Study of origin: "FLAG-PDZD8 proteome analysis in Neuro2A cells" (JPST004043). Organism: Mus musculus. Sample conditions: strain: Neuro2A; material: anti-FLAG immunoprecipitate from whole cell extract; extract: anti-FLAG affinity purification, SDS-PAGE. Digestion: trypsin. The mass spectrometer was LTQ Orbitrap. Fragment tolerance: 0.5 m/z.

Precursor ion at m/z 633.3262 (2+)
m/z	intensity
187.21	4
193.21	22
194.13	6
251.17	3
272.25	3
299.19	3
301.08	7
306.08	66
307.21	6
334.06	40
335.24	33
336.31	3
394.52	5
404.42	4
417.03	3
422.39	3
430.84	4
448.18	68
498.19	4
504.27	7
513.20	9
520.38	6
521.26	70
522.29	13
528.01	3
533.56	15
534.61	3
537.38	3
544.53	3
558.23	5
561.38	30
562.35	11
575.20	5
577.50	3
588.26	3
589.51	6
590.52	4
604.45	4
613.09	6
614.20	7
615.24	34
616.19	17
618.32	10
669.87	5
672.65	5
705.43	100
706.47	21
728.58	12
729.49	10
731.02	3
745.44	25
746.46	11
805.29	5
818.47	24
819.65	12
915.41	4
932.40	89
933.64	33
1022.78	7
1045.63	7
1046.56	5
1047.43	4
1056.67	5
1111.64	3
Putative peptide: [Carbamidomethyl]-YLNIALWC[Carbamidomethyl]R
Posterior probability: 85%
Next best: something else, 15%
PTMs: carbamidomethylation on the N-terminus and carbamidomethylation on C8
Molecular formula: C58H88N16O14S
Calculated mass: 1264.6387 Da
Mass error: -0.6 ppm
Matched intensity: 65%
Bond coverage: 5 of 8
Protein: PDZ domain-containing protein 8 (Pdzd8, B9EJ80)
Location: 703-711
Labelled peaks: y3 (521.26), y5 (705.43), y6 (818.47), y7 (932.40), y8 (1045.63), b2 (334.06), b3 (448.18), b4 (561.38), b6 (745.44), y3-17 (504.27), y7-17 (915.41), a1 (193.21), a2 (306.08), y3 13C (522.29), b4 13C (562.35), y5 13C (706.47), b6 13C (746.46), y6 13C (819.65), y8 13C (1046.56)